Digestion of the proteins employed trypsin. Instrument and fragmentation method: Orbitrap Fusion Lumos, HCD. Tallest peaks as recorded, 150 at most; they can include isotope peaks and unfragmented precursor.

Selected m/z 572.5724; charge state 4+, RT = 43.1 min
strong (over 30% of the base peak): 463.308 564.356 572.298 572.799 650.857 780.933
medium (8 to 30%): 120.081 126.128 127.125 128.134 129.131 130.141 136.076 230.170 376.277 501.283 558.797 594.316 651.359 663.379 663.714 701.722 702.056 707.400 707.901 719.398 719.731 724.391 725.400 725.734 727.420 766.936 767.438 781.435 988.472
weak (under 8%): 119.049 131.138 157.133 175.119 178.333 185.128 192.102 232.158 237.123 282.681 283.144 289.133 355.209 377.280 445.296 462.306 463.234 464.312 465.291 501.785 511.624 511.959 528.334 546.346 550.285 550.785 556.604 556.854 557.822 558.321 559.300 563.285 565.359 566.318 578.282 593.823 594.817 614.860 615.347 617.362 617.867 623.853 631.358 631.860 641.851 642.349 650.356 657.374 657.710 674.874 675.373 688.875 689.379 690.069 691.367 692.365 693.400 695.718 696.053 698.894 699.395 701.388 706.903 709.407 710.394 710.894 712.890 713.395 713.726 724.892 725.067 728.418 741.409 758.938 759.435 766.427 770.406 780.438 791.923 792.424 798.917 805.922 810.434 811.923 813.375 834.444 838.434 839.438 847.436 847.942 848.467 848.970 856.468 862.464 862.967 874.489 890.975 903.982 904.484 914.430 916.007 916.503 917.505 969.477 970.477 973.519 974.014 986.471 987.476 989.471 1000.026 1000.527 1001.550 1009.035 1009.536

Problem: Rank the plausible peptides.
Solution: IADGSVK(tmt)REDIFYTSK(tmt)
Certainty: confident, 99%
Other candidates: none

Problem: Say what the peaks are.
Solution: Imm-F = 120.081; reporter ion = 126.128; reporter ion = 127.125; reporter ion = 128.134; reporter ion = 129.131; reporter ion = 130.141; reporter ion = 131.138; Imm-Y = 136.076; a2 = 157.133; b2 = 185.128; cleaved tag = 230.170; y2 2+ = 232.158; y3 2+ = 282.681; y4-H2O 2+ = 355.209; y1 = 376.277; y1 M+1 = 377.280; y2-H2O = 445.296; y2 = 463.308; y2 M+1 = 464.312; y3-H2O = 546.346; y3 = 564.356; y3 M+1 = 565.359; b10-H2O 2+ = 641.851; b10-NH3 2+ = 642.349; b10 2+ = 650.857; b10 2+ M+1 = 651.359; y13 3+ = 663.379; y13 3+ M+1 = 663.714; y14 3+ = 701.722; y14 3+ M+1 = 702.056; b11 2+ = 707.400; b11 2+ M+1 = 707.901; y4-H2O = 709.407; y4-NH3 = 710.394; y15 3+ = 725.400; y15 3+ M+1 = 725.734; y4 = 727.420; y4 M+1 = 728.418; b12 2+ = 780.933; b12 2+ M+1 = 781.435; b13 2+ = 862.464; b13 2+ M+1 = 862.967; y5 = 874.489; b14-H2O 2+ = 903.982; b14-H2O 2+ M+1 = 904.484

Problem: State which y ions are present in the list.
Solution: y1, y2, y3, y4, y5, y13, y14 and y15.